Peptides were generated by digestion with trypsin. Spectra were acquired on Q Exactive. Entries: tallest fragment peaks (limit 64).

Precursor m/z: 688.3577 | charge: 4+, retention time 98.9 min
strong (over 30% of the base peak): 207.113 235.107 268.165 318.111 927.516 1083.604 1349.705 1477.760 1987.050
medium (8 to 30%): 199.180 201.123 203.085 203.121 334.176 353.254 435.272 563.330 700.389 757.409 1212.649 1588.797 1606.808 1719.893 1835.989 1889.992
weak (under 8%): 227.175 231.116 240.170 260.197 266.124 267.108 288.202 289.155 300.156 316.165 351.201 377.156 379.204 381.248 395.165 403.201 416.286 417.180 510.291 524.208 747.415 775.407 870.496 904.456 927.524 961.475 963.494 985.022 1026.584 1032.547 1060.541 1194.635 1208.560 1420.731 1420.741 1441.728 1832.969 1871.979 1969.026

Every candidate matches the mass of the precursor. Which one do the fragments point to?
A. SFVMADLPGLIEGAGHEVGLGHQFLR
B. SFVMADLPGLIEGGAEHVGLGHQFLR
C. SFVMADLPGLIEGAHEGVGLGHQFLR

C, i.e. SFVMADLPGLIEGAHEGVGLGHQFLR. Compare the matched b and y ions: 19 for A, 18 for B and 21 for C.

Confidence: confident, 99%
Peaks accounted for:
mz,ion
207.113,a2
1987.050,y19
235.107,b2
1083.604,y10
927.516,y8
318.111,internal MAD
1477.760,y14
1349.705,y12
268.165,internal LPG
757.409,y6
1212.649,y11
1719.893,y16
1588.797,y15-H2O
1606.808,y15
334.176,b3
1889.992,y18
199.180,internal LI-CO
203.121,internal VM-CO
563.330,y4
203.085,internal MA
700.389,y5
435.272,y3
1026.584,y9
870.496,y7
231.116,internal VM
985.022,y19-H2O++
1194.635,y11-H2O
1832.969,y17
395.165,internal EGAH
381.248,internal LPGL
300.156,internal ADL
510.291,internal PGLIE
288.202,y2
1420.741,y13
227.175,internal LI
316.165,b3-H2O
379.204,y6++
1969.026,y19-H2O
267.108,internal HE
266.124,internal HQ
1871.979,y18-H2O
417.180,internal VMAD